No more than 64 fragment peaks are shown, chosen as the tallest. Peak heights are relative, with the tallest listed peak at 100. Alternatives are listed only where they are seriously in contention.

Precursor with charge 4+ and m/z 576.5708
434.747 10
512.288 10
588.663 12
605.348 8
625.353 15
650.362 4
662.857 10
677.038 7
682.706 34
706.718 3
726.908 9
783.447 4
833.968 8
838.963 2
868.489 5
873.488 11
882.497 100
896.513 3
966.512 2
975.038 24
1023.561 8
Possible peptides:
* VSAPGQPTIKDLLDLYNFRR - 90%
Mods: none
Calculated monoisotopic mass: 2302.2434 Da
Mass error: +4.7 ppm
Share of listed intensity explained: 90%
Bond coverage: 9 of 19
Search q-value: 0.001
Precursor neutral mass: 2302.254 Da
Annotation: 882.497: y14²⁺, 682.706: y17³⁺, 975.038: y16²⁺, 588.663: y14³⁺, 873.488: y14-H2O²⁺, 512.288: y17⁴⁺, 434.747: y6²⁺, 662.857: y10²⁺, 726.908: y11²⁺, 833.968: y13²⁺, 605.348: y9²⁺, 1023.561: y17²⁺, 868.489: y6, 783.447: y12²⁺, 650.362: y16³⁺, 966.512: y16-NH3²⁺

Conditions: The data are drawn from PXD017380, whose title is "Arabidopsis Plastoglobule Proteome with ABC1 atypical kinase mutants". Sample organism: Arabidopsis thaliana. Sample conditions: strain: Col-0; time: 2.5 weeks growth; medium: soil, 16 hour photoperiod. Protease for the digest: trypsin. These spectra were measured on Q Exactive.